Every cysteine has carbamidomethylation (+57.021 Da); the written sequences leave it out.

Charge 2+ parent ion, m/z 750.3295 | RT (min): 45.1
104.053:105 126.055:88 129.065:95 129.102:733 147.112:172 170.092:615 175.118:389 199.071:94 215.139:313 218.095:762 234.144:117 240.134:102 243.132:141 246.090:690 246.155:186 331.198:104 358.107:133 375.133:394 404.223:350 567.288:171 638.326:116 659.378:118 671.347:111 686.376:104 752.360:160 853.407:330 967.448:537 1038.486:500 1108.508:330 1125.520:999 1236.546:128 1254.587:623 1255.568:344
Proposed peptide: NMESANTNAYTQR
Confidence: 0.99
Monoisotopic mass: 1498.6471 Da; Intensity explained: 66%; Bond coverage: 10 of 12; Protein: Leucine zipper protein 1 (LUZP1, A0A1D5Q724); Protein's organism: Macaca mulatta; Precursor neutral mass: 1498.644 Da
Assignments: 175.118 -> y1 | 404.223 -> y3 | 567.288 -> y4 | 638.326 -> y5 | 752.360 -> y6 | 853.407 -> y7 | 967.448 -> y8 | 1038.486 -> y9 | 1125.520 -> y10 | 1254.587 -> y11 | 246.090 -> b2 | 375.133 -> b3 | 1108.508 -> y10-NH3 | 1236.546 -> y11-H2O | 358.107 -> b3-NH3 | 218.095 -> a2 | 104.053 -> Imm-M

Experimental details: Organisms in this study: Macaca mulatta and Rattus norvegicus. Recorded for this sample: material: dorsolateral prefrontal cortex; time: 15.5 years of age; age group: young; extract: heat-stable fraction, total lysate (unenriched). Digestion enzyme: trypsin. Instrument of acquisition: Q Exactive.